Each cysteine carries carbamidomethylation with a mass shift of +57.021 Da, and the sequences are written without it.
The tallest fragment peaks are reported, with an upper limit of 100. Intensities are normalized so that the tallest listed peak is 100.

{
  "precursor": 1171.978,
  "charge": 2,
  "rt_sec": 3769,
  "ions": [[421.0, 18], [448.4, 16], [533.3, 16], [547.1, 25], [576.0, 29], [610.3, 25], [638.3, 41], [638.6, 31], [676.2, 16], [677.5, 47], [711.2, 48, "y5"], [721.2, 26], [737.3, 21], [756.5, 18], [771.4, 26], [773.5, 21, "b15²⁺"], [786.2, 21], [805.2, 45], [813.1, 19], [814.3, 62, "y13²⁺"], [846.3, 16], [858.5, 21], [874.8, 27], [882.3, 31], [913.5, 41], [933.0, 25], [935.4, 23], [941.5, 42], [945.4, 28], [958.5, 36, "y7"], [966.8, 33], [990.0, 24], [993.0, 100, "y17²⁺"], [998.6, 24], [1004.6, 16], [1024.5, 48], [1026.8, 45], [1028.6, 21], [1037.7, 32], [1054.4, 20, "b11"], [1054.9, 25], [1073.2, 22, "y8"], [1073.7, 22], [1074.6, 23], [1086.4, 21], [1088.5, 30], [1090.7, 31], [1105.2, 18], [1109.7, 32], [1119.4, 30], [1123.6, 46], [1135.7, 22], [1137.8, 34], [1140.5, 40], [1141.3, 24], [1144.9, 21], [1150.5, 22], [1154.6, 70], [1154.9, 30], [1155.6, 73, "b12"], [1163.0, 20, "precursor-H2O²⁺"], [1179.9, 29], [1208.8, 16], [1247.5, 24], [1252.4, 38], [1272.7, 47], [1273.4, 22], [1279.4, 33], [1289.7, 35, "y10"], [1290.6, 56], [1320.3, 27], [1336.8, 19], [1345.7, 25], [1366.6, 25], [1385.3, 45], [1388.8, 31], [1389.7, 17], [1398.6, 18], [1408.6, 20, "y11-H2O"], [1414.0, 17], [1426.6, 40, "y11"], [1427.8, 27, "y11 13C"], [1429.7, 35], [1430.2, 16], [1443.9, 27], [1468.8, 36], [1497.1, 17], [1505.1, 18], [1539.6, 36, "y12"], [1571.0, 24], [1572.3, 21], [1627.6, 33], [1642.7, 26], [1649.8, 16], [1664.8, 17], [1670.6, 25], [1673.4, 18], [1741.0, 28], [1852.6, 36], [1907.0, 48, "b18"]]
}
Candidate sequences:
* ATADGSTLSLHTDDCSNCDFR, probability 99%
Chemical formula: C92H143N29O39S2 | Theoretical neutral mass: 2341.9539 Da | Explained intensity: 21% | From protein: Uncharacterized protein (AB1Y20_012707, A0AB34ILC9) | Taxon: Prymnesium parvum | Precursor neutral mass: 2341.941 Da | Stretches of unproven order: A1-D4, G5-L8, N17-C18, D19-R21

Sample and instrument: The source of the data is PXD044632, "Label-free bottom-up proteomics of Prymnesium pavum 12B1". Sample from Prymnesium parvum. Sample conditions: strain: 12B1; material: lyophilized cell pellet; extract: tryptic peptides (urea/SDS lysate). Digest: trypsin. Fragmentation by CID; spectra measured on Orbitrap Fusion. Low-resolution MS/MS; allow 0.5 m/z on fragment masses.